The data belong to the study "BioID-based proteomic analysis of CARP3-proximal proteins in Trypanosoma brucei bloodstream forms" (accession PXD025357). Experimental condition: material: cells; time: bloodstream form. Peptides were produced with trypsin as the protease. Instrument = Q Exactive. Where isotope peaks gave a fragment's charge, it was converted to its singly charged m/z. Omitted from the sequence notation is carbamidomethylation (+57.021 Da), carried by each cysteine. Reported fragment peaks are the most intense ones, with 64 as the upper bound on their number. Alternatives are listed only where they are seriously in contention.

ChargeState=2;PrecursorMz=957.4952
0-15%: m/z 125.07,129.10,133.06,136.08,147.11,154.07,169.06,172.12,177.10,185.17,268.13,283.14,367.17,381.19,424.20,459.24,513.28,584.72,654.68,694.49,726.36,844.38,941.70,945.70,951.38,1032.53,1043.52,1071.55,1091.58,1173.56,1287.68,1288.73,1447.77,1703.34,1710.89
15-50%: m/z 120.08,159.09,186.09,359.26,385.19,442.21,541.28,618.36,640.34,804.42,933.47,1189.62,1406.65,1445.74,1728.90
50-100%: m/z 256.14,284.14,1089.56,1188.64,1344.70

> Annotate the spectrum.
y1 +K at 147.11 | y3 +LV at 359.26 | y5 +CV at 618.36 | y7 +AD at 804.42 | y8 +E at 933.47 | y9 +V at 1032.53 | y10 +G at 1089.56 | y11 +V at 1188.64 | y12 +V at 1287.68 | y13 +G at 1344.70 | y14 +T at 1445.74 | y16 +PW at 1728.90 | b2 +GQ at 186.09 | b3 +P at 283.14 | b7 at 726.36 | y1-18 at 129.10 | y10-18 at 1071.55 | y16-18 at 1710.89 | b2-17 at 169.06 | int(PW-28) at 256.14 | int(PW) at 284.14 | int(PWT-18) at 367.17 | int(PWT) at 385.19 | int(PWTG) at 442.21 | int(PWTGV) at 541.28 | W immonium at 159.09

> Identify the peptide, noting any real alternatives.
#1 GQPWTGVVGVEADCVLVK	confident

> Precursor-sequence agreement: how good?
Expected m/z 957.4931; deviation +2.2 ppm.

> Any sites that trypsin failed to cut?
None were missed.